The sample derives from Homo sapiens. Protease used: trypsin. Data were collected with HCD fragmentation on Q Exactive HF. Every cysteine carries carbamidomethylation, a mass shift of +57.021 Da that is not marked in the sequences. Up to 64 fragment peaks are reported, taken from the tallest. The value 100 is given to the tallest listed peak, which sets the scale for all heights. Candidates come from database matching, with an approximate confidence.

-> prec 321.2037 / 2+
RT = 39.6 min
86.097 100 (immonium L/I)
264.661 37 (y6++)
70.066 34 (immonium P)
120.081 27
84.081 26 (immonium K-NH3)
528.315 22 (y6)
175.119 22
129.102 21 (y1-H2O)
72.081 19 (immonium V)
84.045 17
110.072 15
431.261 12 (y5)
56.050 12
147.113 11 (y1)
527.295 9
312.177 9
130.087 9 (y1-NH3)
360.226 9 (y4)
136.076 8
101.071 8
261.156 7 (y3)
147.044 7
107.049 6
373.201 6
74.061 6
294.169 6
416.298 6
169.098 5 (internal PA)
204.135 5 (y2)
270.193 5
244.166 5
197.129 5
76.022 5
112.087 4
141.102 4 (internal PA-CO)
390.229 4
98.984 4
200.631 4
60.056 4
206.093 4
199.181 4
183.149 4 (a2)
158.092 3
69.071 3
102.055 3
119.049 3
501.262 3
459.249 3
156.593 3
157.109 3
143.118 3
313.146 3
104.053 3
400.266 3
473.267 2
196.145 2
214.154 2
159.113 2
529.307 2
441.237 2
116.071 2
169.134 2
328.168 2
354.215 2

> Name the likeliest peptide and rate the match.
IPAVGGK
P(correct): 0.99
Other contenders: nothing close

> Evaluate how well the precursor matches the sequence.
The m/z calculates to 321.2027, so the error is +3.2 ppm.

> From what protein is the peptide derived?
AT-rich interactive domain-containing protein 2 (ARID2, Q68CP9), residues 37 to 43.